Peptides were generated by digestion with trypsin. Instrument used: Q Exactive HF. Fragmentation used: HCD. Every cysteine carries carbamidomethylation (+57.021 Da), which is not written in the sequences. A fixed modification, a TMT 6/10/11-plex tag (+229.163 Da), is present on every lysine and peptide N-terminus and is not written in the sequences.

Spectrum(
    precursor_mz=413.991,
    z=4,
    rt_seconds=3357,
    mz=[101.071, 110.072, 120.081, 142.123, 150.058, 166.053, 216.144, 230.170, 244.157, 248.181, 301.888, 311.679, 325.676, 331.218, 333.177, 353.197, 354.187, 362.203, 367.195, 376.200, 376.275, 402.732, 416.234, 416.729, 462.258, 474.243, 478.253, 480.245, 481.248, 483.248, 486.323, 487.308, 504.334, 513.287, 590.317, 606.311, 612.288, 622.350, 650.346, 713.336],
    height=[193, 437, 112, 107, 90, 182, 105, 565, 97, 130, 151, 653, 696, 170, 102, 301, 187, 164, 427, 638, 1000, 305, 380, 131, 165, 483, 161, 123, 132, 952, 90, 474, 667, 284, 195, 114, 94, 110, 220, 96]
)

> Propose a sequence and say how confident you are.
EGPHTVDAIQK [very high, 99%]

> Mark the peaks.
101.071: Imm-Q; 110.072: Imm-H; 230.170: tag ion; 244.157: y2-NH3^2; 325.676: b4^2; 331.218: a1; 367.195: b5-H2O^2; 376.200: b5^2; 376.275: y1; 416.234: b2; 416.729: b6-H2O^2; 474.243: b7-H2O^2; 483.248: b7^2; 486.323: y2-H2O; 487.308: y2-NH3; 504.334: y2; 513.287: b3; 622.350: a4; 650.346: b4

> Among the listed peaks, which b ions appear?
b2, b3, b4, b5 and b7.

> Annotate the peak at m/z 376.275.
Ion y1 is the peak at m/z 376.275: the last residue (K), charge 1+.

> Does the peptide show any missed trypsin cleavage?
No site was missed.